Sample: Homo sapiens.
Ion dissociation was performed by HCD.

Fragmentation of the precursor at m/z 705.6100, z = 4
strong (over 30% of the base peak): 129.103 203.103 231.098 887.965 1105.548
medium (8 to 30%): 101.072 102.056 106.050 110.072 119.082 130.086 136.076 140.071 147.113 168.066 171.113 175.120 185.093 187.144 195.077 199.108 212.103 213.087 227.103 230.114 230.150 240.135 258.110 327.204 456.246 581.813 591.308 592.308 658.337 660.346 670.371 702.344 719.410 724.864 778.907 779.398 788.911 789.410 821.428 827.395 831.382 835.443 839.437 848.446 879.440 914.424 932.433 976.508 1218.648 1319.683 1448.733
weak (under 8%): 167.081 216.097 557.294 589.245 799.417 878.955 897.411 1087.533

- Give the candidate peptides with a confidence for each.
  1) TETQEKNTLPTKETIEQEKRSEIS (almost certain)

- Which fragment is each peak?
  Q immonium = 101.07 | E immonium = 102.06 | y1 = 106.05 | internal PT-28 = 171.11 | internal PT = 199.11 | a2 = 203.10 | internal TQ-18 = 212.10 | b2-18 = 213.09 | internal NT = 216.10 | internal TQ = 230.11 | internal TK = 230.15 | b2 = 231.10 | internal QE = 258.11 | internal PTK = 327.20 | internal PTKE = 456.25 | internal PTKET = 557.29 | b5 = 589.25 | y5 = 591.31 | y15(3+) = 592.31 | y11(2+) = 660.35 | y6 = 719.41 | y12(2+) = 724.86 | y13(2+) = 788.91 | y13(2+)+i = 789.41 | b7 = 831.38 | y14(2+) = 839.44 | y7 = 848.45 | y15-18(2+) = 878.96 | y15-17(2+) = 879.44 | y15(2+) = 887.97 | b8-18 = 914.42 | b8 = 932.43 | y8 = 976.51 | y9-18 = 1087.53 | y9 = 1105.55 | y10 = 1218.65 | y11 = 1319.68 | y12 = 1448.73